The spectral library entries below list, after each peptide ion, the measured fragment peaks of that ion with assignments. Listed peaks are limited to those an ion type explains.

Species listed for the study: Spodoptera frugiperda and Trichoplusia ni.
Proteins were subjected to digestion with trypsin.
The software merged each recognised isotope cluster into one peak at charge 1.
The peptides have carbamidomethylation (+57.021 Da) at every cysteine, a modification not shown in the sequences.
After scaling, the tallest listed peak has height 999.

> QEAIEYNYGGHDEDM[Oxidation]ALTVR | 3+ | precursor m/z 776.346
* 136.076 (202) <imm(Y)>
* 175.119 (421) <y_1>
* 230.114 (459) <a_2>
* 240.098 (213) <b_2-H2O>
* 258.109 (482) <b_2>
* 329.146 (240) <b_3>
* 375.237 (208) <y_3>
* 425.195 (153) <b_4-NH3>
* 553.264 (153) <b_5-H2O>
* 559.363 (150) <y_5>
* 642.391 (178) <y_6-CH4SO>
* 658.798 (384) <y_12^2+>
* 886.464 (185) <y_8-CH4SO>
* 934.405 (173) <y_16-H2O^2+>
* 943.418 (158) <y_16^2+>
* 950.458 (161) <y_8>
* 1001.486 (661) <y_9-CH4SO>
* 1035.466 (175) <y_18^2+>
* 1065.486 (652) <y_9>
* 1195.576 (167) <y_11-CH4SO>
* 1202.544 (228) <y_10>
* 1252.588 (999) <y_12-CH4SO>
* 1316.600 (202) <y_12>
* 1593.709 (663) <y_14>
* 1692.769 (603) <y_15-CH4SO>
* 1756.758 (899) <y_15>
* 1821.806 (407) <y_16-CH4SO>
Estimated confidence: very strong, 99%